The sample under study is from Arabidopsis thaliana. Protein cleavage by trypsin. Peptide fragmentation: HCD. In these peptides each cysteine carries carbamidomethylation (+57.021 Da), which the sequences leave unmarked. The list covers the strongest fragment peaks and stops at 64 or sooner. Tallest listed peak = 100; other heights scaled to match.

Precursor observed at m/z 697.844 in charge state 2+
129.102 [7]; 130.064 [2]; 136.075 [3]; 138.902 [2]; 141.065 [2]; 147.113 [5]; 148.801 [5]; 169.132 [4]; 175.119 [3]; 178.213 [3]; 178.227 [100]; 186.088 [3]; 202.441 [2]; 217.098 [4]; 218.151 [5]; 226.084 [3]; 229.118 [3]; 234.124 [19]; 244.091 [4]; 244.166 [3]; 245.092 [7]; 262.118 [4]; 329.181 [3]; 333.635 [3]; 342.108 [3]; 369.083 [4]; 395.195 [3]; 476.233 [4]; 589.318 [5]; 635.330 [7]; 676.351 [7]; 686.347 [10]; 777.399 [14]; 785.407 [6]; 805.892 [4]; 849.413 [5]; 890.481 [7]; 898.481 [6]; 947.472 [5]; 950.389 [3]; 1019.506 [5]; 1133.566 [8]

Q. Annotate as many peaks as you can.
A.
- y1-H2O, 129.102
- y1, 147.113
- y2, 218.151
- a2, 234.124
- b2-NH3, 245.092
- b2, 262.118
- y3-H2O, 329.181
- y4, 476.233
- y5, 589.318
- y6, 676.351
- y7, 777.399
- y8, 890.481
- y10, 1133.566

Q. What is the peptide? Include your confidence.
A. NFNEITSIEEAK 99%

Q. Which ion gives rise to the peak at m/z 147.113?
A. The m/z 147.113 peak is y1, meaning the last residue (K), charge 1+.

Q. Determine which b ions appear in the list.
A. b2.

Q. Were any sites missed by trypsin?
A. Count: 0.